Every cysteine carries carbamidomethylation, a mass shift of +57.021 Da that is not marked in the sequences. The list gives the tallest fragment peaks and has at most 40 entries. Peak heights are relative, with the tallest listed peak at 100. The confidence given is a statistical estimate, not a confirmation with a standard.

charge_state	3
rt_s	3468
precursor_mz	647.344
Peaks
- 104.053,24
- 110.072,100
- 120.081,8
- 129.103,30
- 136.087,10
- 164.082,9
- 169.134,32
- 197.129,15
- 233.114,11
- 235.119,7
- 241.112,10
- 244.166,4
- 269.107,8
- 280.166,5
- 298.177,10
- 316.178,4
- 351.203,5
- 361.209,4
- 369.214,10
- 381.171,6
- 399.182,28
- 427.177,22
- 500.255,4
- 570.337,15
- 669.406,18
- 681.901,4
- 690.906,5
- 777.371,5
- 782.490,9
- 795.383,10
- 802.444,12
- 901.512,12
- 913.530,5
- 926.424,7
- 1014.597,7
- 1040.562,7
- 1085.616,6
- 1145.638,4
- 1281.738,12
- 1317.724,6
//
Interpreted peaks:
  233.114 y2 +VD
  361.209 y3 +K
  802.444 y7
  901.512 y8 +V
  1014.597 y9 +L
  1145.638 y10 +M
  1317.724 y12 +TA
  427.177 b4
  795.383 b8
  926.424 b9 +M
  777.371 b8-H2O
  399.182 a4
  169.134 internal PV-CO
  197.129 internal PV
  235.119 internal HP
  241.112 internal MH-CO
  269.107 internal MH
  280.166 internal PVT-H2O
  298.177 internal PVT
  369.214 internal PVTA
  500.255 internal PVTAM
  104.053 imm M
  110.072 imm H
Top hit: ASMHPVTAMLVGRDLKVD (confidence 90%)
Monoisotopic mass: 1939.0019 Da | Bond coverage: 8 of 17 | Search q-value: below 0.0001 | Protein match: Leukotriene A-4 hydrolase (Lta4h, P24527) | Taxon: Mus musculus | Observed mass: 1939.010 Da

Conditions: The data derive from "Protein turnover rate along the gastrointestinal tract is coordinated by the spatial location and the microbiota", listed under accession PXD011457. The sample derives from Mus musculus. Experimental condition: fraction: SAX fraction pH 3. Digestion enzyme: trypsin. The experiment used HCD for fragmentation.